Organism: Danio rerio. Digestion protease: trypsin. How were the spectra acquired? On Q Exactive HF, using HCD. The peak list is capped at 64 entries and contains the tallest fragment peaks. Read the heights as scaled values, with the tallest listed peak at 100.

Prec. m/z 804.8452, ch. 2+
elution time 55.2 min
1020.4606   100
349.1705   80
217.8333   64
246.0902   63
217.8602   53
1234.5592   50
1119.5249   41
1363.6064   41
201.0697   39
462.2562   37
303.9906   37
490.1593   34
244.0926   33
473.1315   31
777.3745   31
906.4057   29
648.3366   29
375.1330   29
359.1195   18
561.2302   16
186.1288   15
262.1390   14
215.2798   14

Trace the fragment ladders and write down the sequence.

With m/z 804.8452 and charge 2+, the precursor has a neutral mass of 1607.676 Da.

y ladder (C-terminus first), start = water + proton (19.018):
y2 262.1390: +243.1212 = a gap consistent with D + K, or R + S
y3 349.1705: +87.0315 = S
y4 462.2562: +113.0857 = L/I
y5 648.3366: +186.0804 = W
y6 777.3745: +129.0379 = E
y7 906.4057: +129.0312 = E
y8 1020.4606: +114.0549 = N
y9 1119.5249: +99.0643 = V
y10 1234.5592: +115.0343 = D
y11 1363.6064: +129.0472 = E
Remaining mass between the last y ion and MH+: 245.08 = a gap consistent with M + N

Reading from the N-terminal end, the b series starts at a proton (1.007):
b2 246.0902: +245.0829 = a gap consistent with M + N
b3 375.1330: +129.0428 = E
b4 490.1593: +115.0263 = D

Together the steps give [gap 245.0829]EDVNEEWLS[gap 243.1212], with each open stretch written as its mass. Any L could be I.

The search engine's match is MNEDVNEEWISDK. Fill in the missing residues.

The gap of 245.0829 is MN, calculated 245.083.
The gap of 243.1212 is DK, calculated 243.122.
Total: 1607.677 Da calculated, 1607.676 Da from the precursor.

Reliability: secure, 99%
Identified fragments: y2 +DK = 262.1390, y3 +S = 349.1705, y4 +I = 462.2562, y5 +W = 648.3366, y6 +E = 777.3745, y7 +E = 906.4057, y8 +N = 1020.4606, y9 +V = 1119.5249, y10 +D = 1234.5592, y11 +E = 1363.6064, b2 +MN = 246.0902, b3 +E = 375.1330, b4 +D = 490.1593, b4-NH3 = 473.1315, NE internal = 244.0926, NED internal = 359.1195